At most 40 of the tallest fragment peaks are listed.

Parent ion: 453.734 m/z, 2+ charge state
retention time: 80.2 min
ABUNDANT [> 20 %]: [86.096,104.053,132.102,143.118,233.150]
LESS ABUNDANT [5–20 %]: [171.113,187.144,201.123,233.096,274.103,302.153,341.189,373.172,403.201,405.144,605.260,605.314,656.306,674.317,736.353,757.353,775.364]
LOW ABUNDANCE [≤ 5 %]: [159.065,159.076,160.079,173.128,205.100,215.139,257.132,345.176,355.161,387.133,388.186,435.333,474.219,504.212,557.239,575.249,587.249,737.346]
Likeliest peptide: GLMTGDVTI
Confidence: very high
Not ruled out: none close
Molecular formula: C38H67N9O14S
Intensity explained: 87%
Bonds covered: 6 of 8
Measured neutral mass: 905.453 Da
Order not fixed by the main ion series: G1-L2, G5-D6
Peak annotations: 86.10 immonium L/I | 104.05 immonium M | 132.10 y1 | 143.12 a2 | 159.08 internal TG | 171.11 b2 | 173.13 internal VT-28 | 201.12 internal VT | 205.10 internal MT-28 | 215.14 y2-18 | 233.10 internal MT | 233.15 y2 | 274.10 internal TGD | 302.15 b3 | 373.17 internal TGDV | 403.20 b4 | 405.14 internal MTGD | 557.24 b6-18 | 575.25 b6 | 605.31 y6 | 656.31 b7-18 | 674.32 b7 | 736.35 y7 | 757.35 b8-18 | 775.36 b8

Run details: Derived from Homo sapiens. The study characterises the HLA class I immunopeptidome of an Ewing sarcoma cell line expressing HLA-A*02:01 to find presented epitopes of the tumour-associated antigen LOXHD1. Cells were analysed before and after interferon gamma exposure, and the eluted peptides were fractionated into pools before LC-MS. Sample conditions: run type: fraction series; strain: SK-N-MC expressing HLA-A*02:01; material: cells; health: Ewing sarcoma; treatment: interferon gamma; dose: 100 IU/mL; time: 24 h; extract: HLA class I peptides (bb7.2 immunoprecipitation); fraction: 2. No protease step here; the peptides were measured undigested. Measured on Orbitrap Fusion (HCD).